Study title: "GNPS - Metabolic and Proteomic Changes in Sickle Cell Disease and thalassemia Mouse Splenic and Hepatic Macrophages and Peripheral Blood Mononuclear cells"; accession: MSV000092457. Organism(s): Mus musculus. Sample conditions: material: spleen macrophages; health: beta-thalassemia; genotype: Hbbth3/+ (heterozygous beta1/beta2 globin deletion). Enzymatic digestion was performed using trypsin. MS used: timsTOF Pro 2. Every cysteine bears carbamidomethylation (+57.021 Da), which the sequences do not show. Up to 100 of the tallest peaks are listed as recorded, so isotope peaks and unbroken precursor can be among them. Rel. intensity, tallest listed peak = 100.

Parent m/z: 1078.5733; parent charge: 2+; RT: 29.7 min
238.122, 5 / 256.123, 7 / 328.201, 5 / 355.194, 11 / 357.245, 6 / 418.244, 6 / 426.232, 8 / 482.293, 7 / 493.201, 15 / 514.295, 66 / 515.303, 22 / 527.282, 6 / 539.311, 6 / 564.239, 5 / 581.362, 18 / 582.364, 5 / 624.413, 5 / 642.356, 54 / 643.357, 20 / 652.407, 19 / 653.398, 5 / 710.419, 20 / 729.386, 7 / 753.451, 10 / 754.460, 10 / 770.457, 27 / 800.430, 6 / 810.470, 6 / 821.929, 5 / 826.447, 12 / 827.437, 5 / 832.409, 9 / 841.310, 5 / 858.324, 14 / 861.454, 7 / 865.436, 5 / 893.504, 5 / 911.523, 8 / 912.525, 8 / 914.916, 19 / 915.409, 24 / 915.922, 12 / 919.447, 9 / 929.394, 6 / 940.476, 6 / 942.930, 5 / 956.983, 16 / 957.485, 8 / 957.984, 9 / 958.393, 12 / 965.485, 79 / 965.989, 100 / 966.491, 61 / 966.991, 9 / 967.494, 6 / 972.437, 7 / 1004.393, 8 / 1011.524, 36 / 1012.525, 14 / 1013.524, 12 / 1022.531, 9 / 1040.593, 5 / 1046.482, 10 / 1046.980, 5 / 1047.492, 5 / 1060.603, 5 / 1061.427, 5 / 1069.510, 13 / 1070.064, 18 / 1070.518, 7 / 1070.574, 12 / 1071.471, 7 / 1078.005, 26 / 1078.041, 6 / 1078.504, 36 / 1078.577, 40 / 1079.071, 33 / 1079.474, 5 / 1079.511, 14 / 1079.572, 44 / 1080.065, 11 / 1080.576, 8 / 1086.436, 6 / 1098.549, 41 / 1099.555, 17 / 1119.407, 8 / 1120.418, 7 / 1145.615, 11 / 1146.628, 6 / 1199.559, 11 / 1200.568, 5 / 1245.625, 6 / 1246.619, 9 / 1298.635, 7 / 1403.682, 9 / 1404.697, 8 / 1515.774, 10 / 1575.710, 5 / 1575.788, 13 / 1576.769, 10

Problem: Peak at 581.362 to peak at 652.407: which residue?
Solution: gap=71.045; residue=alanine (A); residue mass=71.037

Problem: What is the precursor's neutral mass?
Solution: Subtract 1.00728 from the m/z and multiply the result by 2: 2155.132 Da.

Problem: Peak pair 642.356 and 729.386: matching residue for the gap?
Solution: Delta = 87.030; match: serine (S) (residue mass 87.032).

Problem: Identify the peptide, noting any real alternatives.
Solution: LIPSAVATGTFSPNASPGAEIR - 99%

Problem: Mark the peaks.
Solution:
mz,ion
642.356,y(6)
729.386,y(7)
800.430,y(8)
1011.524,y(10)
1098.549,y(11)
1245.625,y(12)
1403.682,y(14)
1575.788,y(16)
965.485,y(20)^2
482.293,b(5)
581.362,b(6)
652.407,b(7)
753.451,b(8)
810.470,b(9)
911.523,b(10)
1145.615,b(12)
956.983,y(20)-NH3^2
893.504,b(10)-H2O
1040.593,b(11)-H2O
1070.064,parent-NH3^2
1078.577,parent^2
426.232,internal-PSAVA
527.282,internal-PSAVAT
582.364,b(6) M+1
643.357,y(6) M+1
754.460,b(8) M+1
912.525,b(10) M+1
957.485,y(20)-NH3^2 M+1
957.984,y(20)-NH3^2 M+2
965.989,y(20)^2 M+1
966.491,y(20)^2 M+2
966.991,y(20)^2 M+3
1012.525,y(10) M+1
1013.524,y(10) M+2
1070.574,parent-NH3^2 M+1
1079.071,parent^2 M+1
1079.572,parent^2 M+2
1080.065,parent^2 M+3
1099.555,y(11) M+1
1246.619,y(12) M+1
1404.697,y(14) M+1